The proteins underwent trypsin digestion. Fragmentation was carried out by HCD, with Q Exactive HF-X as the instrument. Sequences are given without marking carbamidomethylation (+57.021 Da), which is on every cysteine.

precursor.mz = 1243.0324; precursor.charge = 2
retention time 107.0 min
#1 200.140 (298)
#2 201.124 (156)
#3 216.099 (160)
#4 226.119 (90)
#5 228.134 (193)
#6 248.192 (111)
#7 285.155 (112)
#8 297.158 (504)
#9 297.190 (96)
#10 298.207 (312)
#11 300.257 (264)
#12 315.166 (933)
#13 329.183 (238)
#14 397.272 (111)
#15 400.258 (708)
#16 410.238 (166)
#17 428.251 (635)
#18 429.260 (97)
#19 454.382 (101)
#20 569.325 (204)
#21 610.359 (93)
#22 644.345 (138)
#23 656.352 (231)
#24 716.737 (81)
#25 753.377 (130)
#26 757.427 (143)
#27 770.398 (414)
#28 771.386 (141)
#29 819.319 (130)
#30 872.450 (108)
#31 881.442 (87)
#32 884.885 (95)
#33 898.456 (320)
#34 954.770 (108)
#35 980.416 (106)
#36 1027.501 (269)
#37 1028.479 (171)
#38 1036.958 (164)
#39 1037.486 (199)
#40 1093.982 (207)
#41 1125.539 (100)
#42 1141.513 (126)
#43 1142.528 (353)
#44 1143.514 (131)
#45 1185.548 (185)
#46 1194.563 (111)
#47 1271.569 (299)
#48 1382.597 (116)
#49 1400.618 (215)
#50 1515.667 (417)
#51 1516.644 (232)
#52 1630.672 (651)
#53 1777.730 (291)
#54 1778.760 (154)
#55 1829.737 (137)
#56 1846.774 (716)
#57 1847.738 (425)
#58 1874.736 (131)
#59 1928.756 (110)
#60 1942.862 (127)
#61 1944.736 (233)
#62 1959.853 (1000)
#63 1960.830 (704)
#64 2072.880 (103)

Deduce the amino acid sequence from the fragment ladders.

A precursor at m/z 1243.0324 with charge 2+ means a neutral mass of 2484.050 Da.

Reading from the C-terminal end, the y series starts at water plus a proton (19.018):
y 298.207: +279.189 = unidentified residues
y 397.272: +99.065 = V
y 569.325: +172.053 = a gap (could be D + G, in either order)
y 656.352: +87.027 = S
y 770.398: +114.046 = N
y 898.456: +128.058 = Q
y 1027.501: +129.045 = E
y 1142.528: +115.027 = D
y 1271.569: +129.041 = E
y 1400.618: +129.049 = E
y 1630.672: +230.054 = maybe D + D
y 1777.730: +147.058 = F
y 1944.736: +167.006 = S(+79.97)
From: last y ion; to: whole peptide (MH+); difference: 540.32 = unidentified residues

Take a proton (1.007) as the start and read the b series from the N-terminus:
b2 201.124: +200.117 = a gap (could be L/I + S, or T + V, in either order)
b3 315.166: +114.042 = N
b4 428.251: +113.085 = L/I

Between the cleavages of b 428.251 and y 1944.736, by the precursor mass: 113.08 = L/I

Partial sequence: [200.117 Da]NLLS(ph)F[230.054 Da]EEDEQNS[172.053 Da]V[279.189 Da]. Read L as L or I.

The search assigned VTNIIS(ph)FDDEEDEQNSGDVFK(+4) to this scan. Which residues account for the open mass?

Gap 200.117 -> VT (200.116)
Gap 230.054 -> DD (230.054)
Gap 172.053 -> GD (172.048)
Gap 279.189 -> FK(+4) (279.188)
Whole peptide: calculated 2484.052 Da, measured 2484.050.

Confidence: 0.99
Interpreted peaks: 1959.853: y17-H3PO4, 315.166: b3, 1846.774: y16-H3PO4, 400.258: a4, 1630.672: y14, 428.251: b4, 297.158: b3-H2O, 770.398: y7, 1142.528: y10, 898.456: y8, 298.207: y2, 1271.569: y11, 200.140: internal-NI-CO, 1777.730: y15, 1027.501: y9, 329.183: internal-TNI, 1944.736: y16, 656.352: y6, 1400.618: y12, 1093.982: y19-H3PO4²⁺, 569.325: y5, 228.134: internal-NI, 410.238: b4-H2O, 1036.958: y18-H3PO4²⁺, 216.099: internal-TN, 201.124: b2, 757.427: b7-H3PO4, 1829.737: b15, 753.377: y7-NH3, 1382.597: y12-H2O, 397.272: y3, 872.450: b8-H3PO4, 980.416: y17-H3PO4²⁺, 610.359: b6-H3PO4, 881.442: y8-NH3